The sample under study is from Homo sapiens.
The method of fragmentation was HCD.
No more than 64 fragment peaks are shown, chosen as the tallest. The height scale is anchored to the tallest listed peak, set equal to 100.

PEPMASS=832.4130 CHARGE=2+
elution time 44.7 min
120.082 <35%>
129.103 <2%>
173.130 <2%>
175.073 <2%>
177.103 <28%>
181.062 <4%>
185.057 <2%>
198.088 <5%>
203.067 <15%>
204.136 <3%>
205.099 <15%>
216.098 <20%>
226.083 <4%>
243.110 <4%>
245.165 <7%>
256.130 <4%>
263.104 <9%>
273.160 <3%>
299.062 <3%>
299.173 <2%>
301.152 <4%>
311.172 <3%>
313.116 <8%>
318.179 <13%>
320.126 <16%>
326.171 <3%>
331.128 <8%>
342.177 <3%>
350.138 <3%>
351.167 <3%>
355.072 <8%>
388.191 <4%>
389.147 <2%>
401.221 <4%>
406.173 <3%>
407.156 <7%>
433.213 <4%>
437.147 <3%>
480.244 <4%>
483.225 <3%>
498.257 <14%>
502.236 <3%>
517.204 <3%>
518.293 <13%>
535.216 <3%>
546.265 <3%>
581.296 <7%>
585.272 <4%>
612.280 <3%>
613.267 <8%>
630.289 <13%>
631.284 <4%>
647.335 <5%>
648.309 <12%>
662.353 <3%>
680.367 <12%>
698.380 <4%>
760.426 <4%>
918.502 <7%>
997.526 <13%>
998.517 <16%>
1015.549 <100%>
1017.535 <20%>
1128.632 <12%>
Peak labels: 1015.549 y10+, 120.082 F immonium, 177.103 a2+, 216.098 int SQ, 998.517 y10-NH3+, 320.126 b3+, 203.067 int DS, 205.099 b2+, 498.257 int PGTLE, 318.179 y3+, 630.289 b6-H2O+, 997.526 y10-H2O+, 518.293 y5+, 648.309 b6+, 1128.632 y11+, 263.104 int FD, 331.128 int DSQ, 313.116 int DSQ-H2O, 407.156 b4+, 918.502 y9+, 647.335 y6+, 198.088 int SQ-H2O, 760.426 y7+, 256.130 int PGT, 301.152 y3-NH3+, 631.284 b6-NH3+, 535.216 b5+, 204.136 y2+, 517.204 b5-H2O+, 350.138 int FDS, 175.073 int DS-CO, 185.057 int DS-H2O, 129.103 y1-H2O+, 389.147 b4-H2O+
ID: GFDSQLPGTLETVNGK with an M+1 precursor
Confidence: 0.90
Elemental formula: C72H115N19O26; Matched intensity: 75%; Backbone bonds with an ion: 11 of 15; Measured neutral mass: 1662.811 Da (M+1 peak)